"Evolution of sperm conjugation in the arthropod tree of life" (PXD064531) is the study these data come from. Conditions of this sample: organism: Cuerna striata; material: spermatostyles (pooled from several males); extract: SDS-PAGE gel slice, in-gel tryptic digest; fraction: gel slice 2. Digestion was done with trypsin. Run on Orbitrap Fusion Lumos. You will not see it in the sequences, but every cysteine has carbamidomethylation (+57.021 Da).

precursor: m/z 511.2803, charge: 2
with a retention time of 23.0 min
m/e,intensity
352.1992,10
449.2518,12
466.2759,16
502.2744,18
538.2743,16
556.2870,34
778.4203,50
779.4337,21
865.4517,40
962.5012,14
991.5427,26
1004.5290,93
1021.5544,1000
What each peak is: 466.2759 y4; 778.4203 y8; 865.4517 y9; 556.2870 b6; 352.1992 y3-17; 449.2518 y4-17; 538.2743 b6-18; 502.2744 p-18^2; 1021.5544 p
Leading candidate: RSPGASPPPR
Estimated probability: 90%
Modifications: none | Theoretical neutral mass: 1020.5465 Da | Error: -0.4 ppm | Matched intensity: 89% | Cleavages seen: 3 of 9 | Order not fixed by the main ion series: P3-S6, P7-R10